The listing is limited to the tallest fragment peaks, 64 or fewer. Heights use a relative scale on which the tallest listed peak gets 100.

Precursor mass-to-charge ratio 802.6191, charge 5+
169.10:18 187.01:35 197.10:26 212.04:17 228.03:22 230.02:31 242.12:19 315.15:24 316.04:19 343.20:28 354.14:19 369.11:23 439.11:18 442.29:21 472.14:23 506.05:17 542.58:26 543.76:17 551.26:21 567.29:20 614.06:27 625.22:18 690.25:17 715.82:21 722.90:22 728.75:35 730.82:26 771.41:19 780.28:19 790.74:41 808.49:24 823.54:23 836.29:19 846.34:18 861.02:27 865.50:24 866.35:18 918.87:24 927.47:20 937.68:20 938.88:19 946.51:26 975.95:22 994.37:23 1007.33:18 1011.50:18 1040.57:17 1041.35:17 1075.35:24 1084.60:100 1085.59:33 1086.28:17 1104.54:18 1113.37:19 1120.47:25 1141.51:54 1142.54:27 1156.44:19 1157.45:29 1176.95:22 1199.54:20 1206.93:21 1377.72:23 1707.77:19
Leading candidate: [Carbamidomethyl]-AISNNEADAVTLDGGLVYEAGLKPNNLKPVVAEFHGTK
ID confidence: 25%
Lower-ranked matches: something else (75%)
Labelled peaks:
ion	m/z
y4	442.29
y10	1084.60
y17^2	946.51
y20^2	1075.35
y21^2	1156.44
y26^2	1377.72
y26^3	918.87
b2	242.12
b28^3	975.95
y7-18 or y21^3	771.41
y10 M+1	1085.59

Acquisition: Digestion protease: trypsin. The experiment used HCD for fragmentation. Fragment tolerance: 0.5 m/z.